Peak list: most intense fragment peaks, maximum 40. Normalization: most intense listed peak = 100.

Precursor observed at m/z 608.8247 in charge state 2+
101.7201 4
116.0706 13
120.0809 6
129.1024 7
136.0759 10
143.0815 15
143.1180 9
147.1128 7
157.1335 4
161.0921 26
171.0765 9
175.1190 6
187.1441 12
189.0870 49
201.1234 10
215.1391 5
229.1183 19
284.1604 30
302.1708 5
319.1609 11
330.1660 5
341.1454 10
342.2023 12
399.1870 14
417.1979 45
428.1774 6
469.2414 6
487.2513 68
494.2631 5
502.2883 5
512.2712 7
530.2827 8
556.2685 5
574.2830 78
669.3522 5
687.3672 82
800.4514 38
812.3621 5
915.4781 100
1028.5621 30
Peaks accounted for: y1 +K = 147.1128, y3 +GD = 319.1609, y5 +PA = 487.2513, y6 +S = 574.2830, y7 +L = 687.3672, y8 +I = 800.4514, y9 +D = 915.4781, y10 +I = 1028.5621, b2 +ST = 189.0870, b3 +I = 302.1708, b4 +D = 417.1979, b5 +I = 530.2827, y1-H2O = 129.1024, y5-H2O = 469.2414, y6-H2O = 556.2685, y7-H2O = 669.3522, b2-H2O = 171.0765, b3-H2O = 284.1604, b4-H2O = 399.1870, b5-H2O = 512.2712, a2 = 161.0921, a5 = 502.2883, int(TI-CO) = 187.1441, int(LS) = 201.1234, int(TI) = 215.1391, int(ID) = 229.1183, int(TID) = 330.1660, int(PAGD) = 341.1454, int(IDI) = 342.2023
Candidate sequences:
  STIDILSPAGDK [confident, 99%]
Formula: C52H89N13O20
Precursor mass error: +0.1 ppm
Intensity explained: 90%
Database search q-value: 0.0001
Protein's organism: Streptomyces albidoflavus
Observed mass: 1215.635 Da

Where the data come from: The protein sample was treated with trypsin for digestion. Instrument: Orbitrap Exploris 480; fragmentation: HCD.